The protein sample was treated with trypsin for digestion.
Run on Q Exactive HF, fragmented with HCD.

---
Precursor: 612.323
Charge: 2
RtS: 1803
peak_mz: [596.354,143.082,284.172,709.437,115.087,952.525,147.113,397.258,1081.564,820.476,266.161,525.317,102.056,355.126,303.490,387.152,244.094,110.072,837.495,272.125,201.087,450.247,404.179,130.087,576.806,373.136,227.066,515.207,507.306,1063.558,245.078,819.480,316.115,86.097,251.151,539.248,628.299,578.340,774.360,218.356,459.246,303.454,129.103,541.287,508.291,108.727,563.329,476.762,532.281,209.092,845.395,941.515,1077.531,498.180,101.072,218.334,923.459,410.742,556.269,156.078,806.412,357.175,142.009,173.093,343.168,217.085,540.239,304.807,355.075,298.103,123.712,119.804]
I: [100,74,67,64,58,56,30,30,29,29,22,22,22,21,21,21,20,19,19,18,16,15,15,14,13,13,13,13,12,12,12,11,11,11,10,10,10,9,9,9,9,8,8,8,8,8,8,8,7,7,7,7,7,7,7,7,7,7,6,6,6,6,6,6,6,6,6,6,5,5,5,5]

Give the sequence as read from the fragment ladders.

At charge 2+, a precursor m/z of 612.323 gives a neutral mass of 1222.631 Da.

y series, read from the C-terminus, starting from water plus a proton (19.018):
y1 147.113: +128.095 = K
y2 284.172: +137.059 = H
y3 397.258: +113.086 = L/I
y4 525.317: +128.059 = Q
y5 596.354: +71.037 = A
y6 709.437: +113.083 = L/I
y7 837.495: +128.058 = Q
y8 952.525: +115.030 = D
y9 1081.564: +129.039 = E
Mass difference, last y ion to MH+: 142.07 = possibly A + A

b ions in order from the N-terminus, measured from a proton (1.007):
b2 143.082: +142.075 = possibly A + A
b3 272.125: +129.043 = E
b4 387.152: +115.027 = D
b5 515.207: +128.055 = Q
b6 628.299: +113.092 = L/I
b(n) 1077.531: +449.232 = an open gap
From the final b ion to the whole peptide (MH+ minus water): 128.10 = K

Sequence with mass gaps: <142.075>EDQLAQLHK. Each L may be isoleucine.

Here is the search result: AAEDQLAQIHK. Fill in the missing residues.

AA accounts for the 142.075 gap (calc. 142.074).
The peptide's calculated mass is 1222.631 Da.

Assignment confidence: almost certain
Fragment ions:
| m/z | ion |
|---|---|
| 86.097 | immonium L/I |
| 101.072 | immonium Q |
| 102.056 | immonium E |
| 110.072 | immonium H |
| 115.087 | a2 |
| 129.103 | y1-H2O |
| 130.087 | y1-NH3 |
| 143.082 | b2 |
| 147.113 | y1 |
| 173.093 | AE-CO internal |
| 201.087 | AE internal |
| 227.066 | ED-H2O internal |
| 244.094 | DQ internal |
| 245.078 | ED internal |
| 251.151 | IH internal |
| 266.161 | y2-H2O |
| 272.125 | b3 |
| 284.172 | y2 |
| 298.103 | AED-H2O internal |
| 316.115 | AED internal |
| 355.126 | EDQ-H2O internal |
| 357.175 | DQL internal |
| 373.136 | EDQ internal |
| 387.152 | b4 |
| 397.258 | y3 |
| 410.742 | y7-NH3^2 |
| 450.247 | AQIH internal |
| 476.762 | y8^2 |
| 498.180 | b5-NH3 |
| 507.306 | y4-H2O |
| 508.291 | y4-NH3 |
| 515.207 | b5 |
| 525.317 | y4 |
| 532.281 | y9-H2O^2 |
| 541.287 | y9^2 |
| 576.806 | y10^2 |
| 596.354 | y5 |
| 628.299 | b6 |
| 709.437 | y6 |
| 820.476 | y7-NH3 |
| 837.495 | y7 |
| 952.525 | y8 |
| 1063.558 | y9-H2O |
| 1077.531 | b10 |
| 1081.564 | y9 |